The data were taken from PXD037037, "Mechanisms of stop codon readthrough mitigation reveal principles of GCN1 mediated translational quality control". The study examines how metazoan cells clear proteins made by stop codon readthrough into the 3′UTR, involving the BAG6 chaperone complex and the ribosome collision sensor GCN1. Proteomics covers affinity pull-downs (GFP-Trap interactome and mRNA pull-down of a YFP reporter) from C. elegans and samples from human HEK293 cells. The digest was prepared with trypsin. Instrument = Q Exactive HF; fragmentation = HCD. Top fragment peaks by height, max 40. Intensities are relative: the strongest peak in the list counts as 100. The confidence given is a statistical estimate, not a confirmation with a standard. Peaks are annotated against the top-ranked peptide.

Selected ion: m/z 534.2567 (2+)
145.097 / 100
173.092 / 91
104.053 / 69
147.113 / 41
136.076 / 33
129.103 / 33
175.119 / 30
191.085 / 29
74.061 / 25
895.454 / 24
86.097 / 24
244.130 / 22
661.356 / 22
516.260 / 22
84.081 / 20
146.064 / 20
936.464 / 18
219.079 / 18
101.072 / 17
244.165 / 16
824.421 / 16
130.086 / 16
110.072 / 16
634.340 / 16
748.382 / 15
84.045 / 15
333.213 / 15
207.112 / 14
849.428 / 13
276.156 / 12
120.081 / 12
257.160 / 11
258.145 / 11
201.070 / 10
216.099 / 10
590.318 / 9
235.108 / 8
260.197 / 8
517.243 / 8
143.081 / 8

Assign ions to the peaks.
147.113 [y1]; 333.213 [y3]; 634.340 [y6]; 748.382 [y7]; 849.428 [y8]; 936.464 [y9]; 219.079 [b2]; 129.103 [y1-H2O]; 130.086 [y1-NH3]; 201.070 [b2-H2O]; 191.085 [a2]; 74.061 [imm(T)]; 84.081 [imm(K-NH3)]; 104.053 [imm(M)]

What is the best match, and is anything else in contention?
MSTNVSDSVK [almost certain]
Apparently also in the isolation window: TAAYANSIEK/2 at m/z 534.27, with 173.092 [b2]; 244.130 [b3]; 276.156 [y2]; 590.318 [y5]; 661.356 [y6]; 895.454 [y8]